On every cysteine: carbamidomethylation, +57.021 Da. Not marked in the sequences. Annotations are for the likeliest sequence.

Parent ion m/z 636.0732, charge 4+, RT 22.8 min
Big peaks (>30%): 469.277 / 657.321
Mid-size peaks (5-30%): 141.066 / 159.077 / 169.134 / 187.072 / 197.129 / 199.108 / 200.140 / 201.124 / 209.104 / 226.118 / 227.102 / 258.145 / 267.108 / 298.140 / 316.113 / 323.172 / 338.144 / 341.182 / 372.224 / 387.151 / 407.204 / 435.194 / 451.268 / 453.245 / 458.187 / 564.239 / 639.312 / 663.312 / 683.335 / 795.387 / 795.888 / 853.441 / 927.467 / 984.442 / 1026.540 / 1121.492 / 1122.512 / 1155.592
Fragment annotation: 372.224 [y3 +PQK]; 469.277 [y4 +P]; 927.467 [y8]; 1026.540 [y9 +V]; 795.387 [y14++]; 187.072 [b2 +GE]; 316.113 [b3 +E]; 387.151 [b4 +A]; 458.187 [b5 +A]; 657.321 [b7 +KA]; 853.441 [b9 +PV]; 258.145 [y2-NH3]; 451.268 [y4-H2O]; 639.312 [b7-H2O]; 159.077 [a2]; 169.134 [int. PV-CO]; 197.129 [int. PV]; 199.108 [int. PE-CO]; 200.140 [int. AK]; 209.104 [int. AH]; 226.118 [int. PQ]; 227.102 [int. PE]; 267.108 [int. HE]; 298.140 [int. PEA]; 323.172 [int. PPQ]; 338.144 [int. EAH]; 564.239 [int. PEAHE]; 663.312 [int. PEAHEV]; 795.888 [y14++ iso1]
Possible peptides:
1. GEEAAKAPVVPEAHEVGTYHPPQK (confidence 99%)
Modified residues: none
Elemental formula: C113H173N31O36
Calculated monoisotopic mass: 2540.2660 Da
Precursor mass error: -0.9 ppm
Taxon: Madurella mycetomatis
Measured neutral mass: 2540.264 Da
Stretches of unproven order: G1-E2, K6-A7, P8-V9, P11-E15, G17-H20, P22-K24

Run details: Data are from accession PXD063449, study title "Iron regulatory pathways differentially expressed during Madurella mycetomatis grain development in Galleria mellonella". Material from Madurella mycetomatis was analysed. Sample conditions: strain: MM55; material: mycelia; treatment: iron limitation; time: 7 days; medium: iron-deplete yeast nitrogen base with glucose and glutamine, pH 6.5; extract: SDS lysate, FASP tryptic digest. enzyme=trypsin. The spectra come from Q Exactive, and fragmentation was by HCD.